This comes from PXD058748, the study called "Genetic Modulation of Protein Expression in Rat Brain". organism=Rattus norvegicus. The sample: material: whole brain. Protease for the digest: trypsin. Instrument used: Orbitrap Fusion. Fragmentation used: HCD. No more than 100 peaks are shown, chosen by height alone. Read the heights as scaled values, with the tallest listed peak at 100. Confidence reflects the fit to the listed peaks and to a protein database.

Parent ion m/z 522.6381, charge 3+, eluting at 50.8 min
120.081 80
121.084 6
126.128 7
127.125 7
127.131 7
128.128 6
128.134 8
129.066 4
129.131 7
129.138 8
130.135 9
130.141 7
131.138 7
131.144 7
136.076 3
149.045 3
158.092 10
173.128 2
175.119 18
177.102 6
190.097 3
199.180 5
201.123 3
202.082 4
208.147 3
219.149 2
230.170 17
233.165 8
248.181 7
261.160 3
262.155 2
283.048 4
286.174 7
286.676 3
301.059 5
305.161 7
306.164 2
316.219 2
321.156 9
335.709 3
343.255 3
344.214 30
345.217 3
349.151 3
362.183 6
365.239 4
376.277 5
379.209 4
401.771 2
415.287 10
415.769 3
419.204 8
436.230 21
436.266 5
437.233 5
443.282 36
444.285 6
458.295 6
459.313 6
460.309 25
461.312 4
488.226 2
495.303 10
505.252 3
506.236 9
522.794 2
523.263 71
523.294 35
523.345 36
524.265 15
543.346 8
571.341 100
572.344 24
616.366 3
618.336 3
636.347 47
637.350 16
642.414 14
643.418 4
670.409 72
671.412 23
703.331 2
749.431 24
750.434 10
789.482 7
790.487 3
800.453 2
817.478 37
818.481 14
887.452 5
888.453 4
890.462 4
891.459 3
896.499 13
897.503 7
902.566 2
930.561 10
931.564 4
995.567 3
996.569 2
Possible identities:
1. [TMT6plex]-NVQVFLISGGFR | confident
Modifications: a TMT 6/10/11-plex tag on the N-terminus; Calculated monoisotopic mass: 1564.8929 Da; Bonds covered: 9 of 11; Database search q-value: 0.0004; From protein: Phosphoserine phosphatase (Psph, Q5M819); Protein positions: 102-113; Organism: Rattus norvegicus; Precursor neutral mass: 1564.892 Da; Order not fixed by the main ion series: I7-S8, G10-F11
Fragment annotation:
| m/z | ion |
|---|---|
| 120.081 | immonium F |
| 121.084 | immonium F M+1 |
| 126.128 | reporter ion |
| 127.125 | reporter ion |
| 127.131 | reporter ion |
| 128.128 | reporter ion |
| 128.134 | reporter ion |
| 129.131 | reporter ion |
| 129.138 | reporter ion |
| 130.135 | reporter ion |
| 130.141 | reporter ion |
| 131.138 | reporter ion |
| 131.144 | reporter ion |
| 158.092 | y1-NH3 |
| 173.128 | internal IS-CO |
| 175.119 | y1 |
| 201.123 | internal IS |
| 202.082 | internal SGG |
| 230.170 | tag ion |
| 233.165 | internal FL-CO |
| 261.160 | internal FL |
| 305.161 | y2-NH3 |
| 306.164 | y2-NH3 M+1 |
| 316.219 | a1 |
| 344.214 | b1 |
| 345.217 | b1 M+1 |
| 349.151 | internal SGGF |
| 362.183 | y3-NH3 |
| 379.209 | y3 |
| 415.287 | a2 |
| 419.204 | y4-NH3 |
| 436.230 | y4 |
| 437.233 | y4 M+1 |
| 443.282 | b2 |
| 444.285 | b2 M+1 |
| 505.252 | y5-H2O |
| 506.236 | y5-NH3 |
| 543.346 | a3 |
| 571.341 | b3 |
| 572.344 | b3 M+1 |
| 618.336 | y6-H2O |
| 636.347 | y6 |
| 637.350 | y6 M+1 |
| 642.414 | a4 |
| 643.418 | a4 M+1 |
| 670.409 | b4 |
| 671.412 | b4 M+1 |
| 749.431 | y7 |
| 750.434 | y7 M+1 |
| 789.482 | a5 |
| 790.487 | a5 M+1 |
| 800.453 | b5-NH3 |
| 817.478 | b5 |
| 818.481 | b5 M+1 |
| 896.499 | y8 |
| 897.503 | y8 M+1 |
| 902.566 | a6 |
| 930.561 | b6 |
| 931.564 | b6 M+1 |
| 995.567 | y9 |
| 996.569 | y9 M+1 |